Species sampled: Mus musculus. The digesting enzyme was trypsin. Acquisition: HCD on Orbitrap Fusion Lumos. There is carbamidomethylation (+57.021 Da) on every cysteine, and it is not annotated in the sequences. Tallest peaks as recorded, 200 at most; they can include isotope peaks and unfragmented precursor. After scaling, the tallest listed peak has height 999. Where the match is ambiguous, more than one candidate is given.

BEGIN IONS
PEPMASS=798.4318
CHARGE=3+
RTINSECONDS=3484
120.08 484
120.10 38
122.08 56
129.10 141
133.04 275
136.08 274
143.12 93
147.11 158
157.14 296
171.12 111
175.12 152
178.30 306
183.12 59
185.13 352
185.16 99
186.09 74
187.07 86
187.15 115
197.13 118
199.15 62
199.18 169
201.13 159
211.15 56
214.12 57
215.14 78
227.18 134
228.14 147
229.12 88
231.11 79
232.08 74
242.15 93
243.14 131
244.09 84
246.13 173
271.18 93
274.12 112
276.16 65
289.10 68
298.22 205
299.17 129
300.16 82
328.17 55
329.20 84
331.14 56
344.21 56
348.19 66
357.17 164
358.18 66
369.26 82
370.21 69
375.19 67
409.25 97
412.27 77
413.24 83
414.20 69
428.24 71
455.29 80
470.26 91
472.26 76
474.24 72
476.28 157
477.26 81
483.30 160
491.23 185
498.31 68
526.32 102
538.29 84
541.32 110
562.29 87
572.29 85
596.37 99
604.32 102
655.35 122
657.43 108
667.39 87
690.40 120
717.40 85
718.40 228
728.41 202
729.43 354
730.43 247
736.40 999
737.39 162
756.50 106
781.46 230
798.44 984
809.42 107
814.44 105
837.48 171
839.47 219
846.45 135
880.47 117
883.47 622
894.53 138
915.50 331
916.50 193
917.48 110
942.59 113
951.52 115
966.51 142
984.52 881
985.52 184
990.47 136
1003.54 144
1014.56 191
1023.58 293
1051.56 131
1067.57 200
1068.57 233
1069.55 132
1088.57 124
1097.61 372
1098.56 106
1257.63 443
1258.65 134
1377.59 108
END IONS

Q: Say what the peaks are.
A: 736.40 = y6, 798.44 = p³⁺, 984.52 = y8, 883.47 = y7, 120.08 = immonium F, 1257.63 = y10, 1097.61 = y9, 185.13 = b2, 157.14 = a2, 1023.58 = b12, 133.04 = immonium C(cam), 136.08 = immonium Y, 781.46 = b10, 298.22 = b3, 985.52 = y8 iso1, 483.30 = b6, 147.11 = y1, 228.14 = internal GGL, 966.51 = y8-H2O, 129.10 = y1-H2O, 894.53 = b11, 299.17 = internal LAGG, 596.37 = b7, 409.25 = y3, 242.15 = internal LAG, 538.29 = y4, 369.26 = b4, 300.16 = internal GIE, 186.09 = internal AGG

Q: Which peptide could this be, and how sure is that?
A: AILAGGLAGGIEICITFPTEYVK - 99%